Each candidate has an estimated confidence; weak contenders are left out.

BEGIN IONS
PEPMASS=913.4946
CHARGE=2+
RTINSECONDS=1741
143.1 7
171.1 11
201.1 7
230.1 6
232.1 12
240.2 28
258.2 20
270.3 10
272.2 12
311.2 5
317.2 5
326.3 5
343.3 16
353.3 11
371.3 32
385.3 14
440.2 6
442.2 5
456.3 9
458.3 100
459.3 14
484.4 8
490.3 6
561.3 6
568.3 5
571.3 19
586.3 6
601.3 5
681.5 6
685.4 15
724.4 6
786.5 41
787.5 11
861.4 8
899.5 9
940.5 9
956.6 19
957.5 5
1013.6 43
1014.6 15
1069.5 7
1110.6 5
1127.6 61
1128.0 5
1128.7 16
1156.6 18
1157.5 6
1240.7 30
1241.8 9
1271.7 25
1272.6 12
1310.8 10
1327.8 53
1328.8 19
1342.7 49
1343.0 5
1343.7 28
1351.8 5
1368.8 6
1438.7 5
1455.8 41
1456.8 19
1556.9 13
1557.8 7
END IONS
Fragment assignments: [(458.3, "y(4)"), (1127.6, "y(11)"), (1327.8, "y(13)"), (1013.6, "y(10)"), (786.5, "y(7)"), (1455.8, "y(14)"), (371.3, "b(4)"), (1240.7, "y(12)"), (571.3, "y(5)"), (956.6, "y(9)"), (1328.8, "y(13) M+1"), (1456.8, "y(14) M+1"), (343.3, "a(4) or y(3)-H2O"), (685.4, "y(6)"), (1014.6, "y(10) M+1"), (459.3, "y(4) M+1"), (1556.9, "y(15)"), (232.1, "y(2)"), (787.5, "y(7) M+1"), (171.1, "b(2)"), (353.3, "b(4)-H2O"), (270.3, "b(3)"), (1310.8, "y(13)-NH3"), (1241.8, "y(12) M+1"), (899.5, "y(8)"), (1557.8, "y(15) M+1"), (143.1, "a(2)"), (440.2, "y(4)-H2O"), (1368.8, "b(14)"), (681.5, "b(7)-H2O"), (586.3, "b(6)"), (1110.6, "y(11)-NH3"), (1438.7, "y(14)-NH3"), (568.3, "b(6)-H2O"), (957.5, "y(9) M+1"), (1351.8, "b(14)-NH3")]
Peptide call: GIVTQSLNGGITNLPEGR (99%)
Mods: none; Elemental formula: C77H132N24O27; Theoretical neutral mass: 1824.9694 Da; Explained intensity: 68%; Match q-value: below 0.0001; Species: Nitrosopumilus maritimus; Order not shown by the fragments: G1-I2, P15-E16, G17-R18

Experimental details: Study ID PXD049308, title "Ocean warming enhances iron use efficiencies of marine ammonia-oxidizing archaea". In terms of species, the sample is from Nitrosopumilus maritimus SCM1. Experimental condition: strain: SCM1; material: whole cells; medium: trace metal clean medium with 1 mM ammonia. Protein digestion was performed with trypsin. Acquisition instrument: Orbitrap Fusion. MS2 resolution: low (0.5 m/z tolerance).